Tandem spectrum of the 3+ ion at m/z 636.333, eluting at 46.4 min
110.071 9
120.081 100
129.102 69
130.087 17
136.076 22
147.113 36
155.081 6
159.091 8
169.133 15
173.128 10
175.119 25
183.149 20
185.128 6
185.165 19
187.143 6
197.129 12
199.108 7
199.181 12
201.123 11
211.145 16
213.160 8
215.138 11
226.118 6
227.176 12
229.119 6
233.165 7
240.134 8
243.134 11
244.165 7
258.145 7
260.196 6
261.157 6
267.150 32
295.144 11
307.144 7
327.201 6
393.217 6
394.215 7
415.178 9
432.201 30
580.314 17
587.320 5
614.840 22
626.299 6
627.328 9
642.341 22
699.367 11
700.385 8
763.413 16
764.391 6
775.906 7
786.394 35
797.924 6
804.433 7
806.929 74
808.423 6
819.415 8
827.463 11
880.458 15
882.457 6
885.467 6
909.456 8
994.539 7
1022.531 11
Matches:
1. FFSLERELVSGPLPC[Carbamidomethyl]R (99%)
Modifications: carbamidomethylation on C15
Elemental formula: C86H135N23O24S
Calculated monoisotopic mass: 1905.9771 Da
Share of listed intensity explained: 55%
Precursor neutral mass: 1905.977 Da
Labelled peaks: 120.081 immonium F, 155.081 GP internal, 173.128 SL-CO internal, 175.119 y1, 183.149 PL-CO internal, 185.165 LV-CO internal, 201.123 SL internal, 211.145 PL internal, 213.160 LV internal, 215.138 LE-CO internal, 243.134 LE internal, 267.150 a2, 295.144 b2, 415.178 y3-NH3, 432.201 y3, 642.341 y5, 699.367 y6, 763.413 y13 2+, 786.394 y7, 797.924 y14-H2O 2+, 806.929 y14 2+, 880.458 y15 2+, 885.467 y8, 909.456 b7, 994.539 a8, 1022.531 b8

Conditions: Sample conditions: run type: standard. Ions fragmented via HCD. Origin: chemical peptide synthesis.